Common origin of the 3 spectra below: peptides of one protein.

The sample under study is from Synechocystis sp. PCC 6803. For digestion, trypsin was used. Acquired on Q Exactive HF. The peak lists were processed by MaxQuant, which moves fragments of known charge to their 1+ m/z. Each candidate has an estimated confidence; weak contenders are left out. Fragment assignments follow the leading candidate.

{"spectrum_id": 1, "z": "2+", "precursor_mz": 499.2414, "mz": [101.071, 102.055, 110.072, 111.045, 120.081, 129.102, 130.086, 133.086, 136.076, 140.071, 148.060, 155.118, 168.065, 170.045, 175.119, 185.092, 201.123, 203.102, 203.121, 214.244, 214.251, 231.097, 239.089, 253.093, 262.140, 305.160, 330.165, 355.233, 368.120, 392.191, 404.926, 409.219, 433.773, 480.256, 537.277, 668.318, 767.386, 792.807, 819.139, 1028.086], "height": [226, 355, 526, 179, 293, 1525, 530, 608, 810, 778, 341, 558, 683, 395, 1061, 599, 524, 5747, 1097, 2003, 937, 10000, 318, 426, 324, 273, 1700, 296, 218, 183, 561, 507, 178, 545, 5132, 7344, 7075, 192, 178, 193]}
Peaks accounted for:
175.119  y1
409.219  y3
480.256  y4
537.277  y5
668.318  y6
767.386  y7
231.097  b2
330.165  b3
305.160  y2-NH3
392.191  y3-NH3
203.102  a2
102.055  immonium E
120.081  immonium F
Peptide candidates:
  TEVMGASFR [firm, 99%]

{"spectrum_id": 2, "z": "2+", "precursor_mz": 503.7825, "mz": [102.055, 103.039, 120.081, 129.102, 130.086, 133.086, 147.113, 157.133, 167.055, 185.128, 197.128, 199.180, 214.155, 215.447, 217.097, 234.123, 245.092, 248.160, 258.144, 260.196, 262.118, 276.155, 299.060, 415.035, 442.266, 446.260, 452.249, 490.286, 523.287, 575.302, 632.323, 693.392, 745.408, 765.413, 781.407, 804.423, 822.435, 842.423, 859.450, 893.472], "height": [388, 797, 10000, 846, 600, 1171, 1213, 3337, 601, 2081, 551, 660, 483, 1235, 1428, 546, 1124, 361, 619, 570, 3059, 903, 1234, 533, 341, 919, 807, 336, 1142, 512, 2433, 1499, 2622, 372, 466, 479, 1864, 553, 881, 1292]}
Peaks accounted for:
147.113  y1
248.160  y2
452.249  y4
523.287  y5
693.392  y7
822.435  y8
893.472  y9
185.128  b2
129.102  y1-H2O
130.086  y1-NH3
804.423  y8-H2O
157.133  a2
102.055  immonium E
120.081  immonium F
Peptide candidates:
  LAEGIAGFTK [firm, 99%]

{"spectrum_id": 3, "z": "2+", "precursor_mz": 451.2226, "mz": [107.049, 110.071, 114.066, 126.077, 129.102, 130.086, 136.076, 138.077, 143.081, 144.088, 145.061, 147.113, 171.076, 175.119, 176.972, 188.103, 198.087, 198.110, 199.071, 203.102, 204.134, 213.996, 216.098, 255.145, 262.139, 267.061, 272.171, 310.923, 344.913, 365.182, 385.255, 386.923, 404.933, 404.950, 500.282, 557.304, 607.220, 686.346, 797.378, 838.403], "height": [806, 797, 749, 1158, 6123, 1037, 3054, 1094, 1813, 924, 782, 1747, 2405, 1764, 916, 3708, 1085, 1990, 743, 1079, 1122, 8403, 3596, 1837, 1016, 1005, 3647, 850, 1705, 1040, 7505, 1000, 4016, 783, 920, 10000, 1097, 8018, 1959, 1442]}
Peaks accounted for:
175.119  y1
272.171  y2
385.255  y3
500.282  y4
557.304  y5
686.346  y6
216.098  b2
255.145  y2-NH3
198.087  b2-H2O
199.071  b2-NH3
188.103  a2
Peptide candidates:
  NTEGDLPR [firm, 99%]

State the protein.
Transaldolase (tal, P72797).

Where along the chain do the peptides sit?
TEVMGASFR (223-231), NTEGDLPR (257-264), LAEGIAGFTK (299-308).

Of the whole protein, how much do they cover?
In residues: 27 of 391, or 7%.